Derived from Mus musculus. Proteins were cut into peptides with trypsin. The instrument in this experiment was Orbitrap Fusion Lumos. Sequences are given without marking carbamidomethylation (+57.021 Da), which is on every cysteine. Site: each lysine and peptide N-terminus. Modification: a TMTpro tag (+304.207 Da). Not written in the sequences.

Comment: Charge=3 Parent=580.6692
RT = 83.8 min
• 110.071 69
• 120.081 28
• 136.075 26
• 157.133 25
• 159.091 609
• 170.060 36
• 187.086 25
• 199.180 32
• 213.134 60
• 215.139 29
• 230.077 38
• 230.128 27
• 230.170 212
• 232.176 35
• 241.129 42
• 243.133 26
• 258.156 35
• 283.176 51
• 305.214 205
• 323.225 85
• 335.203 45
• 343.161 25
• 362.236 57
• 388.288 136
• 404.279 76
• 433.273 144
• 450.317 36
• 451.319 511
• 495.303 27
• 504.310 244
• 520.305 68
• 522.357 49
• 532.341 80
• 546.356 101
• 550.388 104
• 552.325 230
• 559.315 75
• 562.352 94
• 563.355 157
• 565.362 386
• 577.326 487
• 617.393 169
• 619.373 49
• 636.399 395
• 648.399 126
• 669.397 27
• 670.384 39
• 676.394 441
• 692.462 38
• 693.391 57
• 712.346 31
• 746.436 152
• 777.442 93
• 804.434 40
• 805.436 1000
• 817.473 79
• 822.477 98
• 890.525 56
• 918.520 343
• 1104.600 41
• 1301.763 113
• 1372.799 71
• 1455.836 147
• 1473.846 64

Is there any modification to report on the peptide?
None to report.

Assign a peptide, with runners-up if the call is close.
GASGVELWANK (confidence 99%)

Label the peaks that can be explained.
  451.319 y1
  565.362 y2
  636.399 y3
  822.477 y4
  362.236 b1
  433.273 b2
  520.305 b3
  577.326 b4
  676.394 b5
  805.436 b6
  918.520 b7
  1104.600 b8
  619.373 y3-NH3
  559.315 b4-H2O
  648.399 a5
  777.442 a6
  890.525 a7
  215.139 int(EL-CO)
  243.133 int(EL)
  159.091 Imm-W
  305.214 whole tag

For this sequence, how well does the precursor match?
Error in ppm: -0.3 (calculated m/z 580.6694).

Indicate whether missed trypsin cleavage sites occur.
None.

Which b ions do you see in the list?
b1, b2, b3, b4, b5, b6, b7 and b8.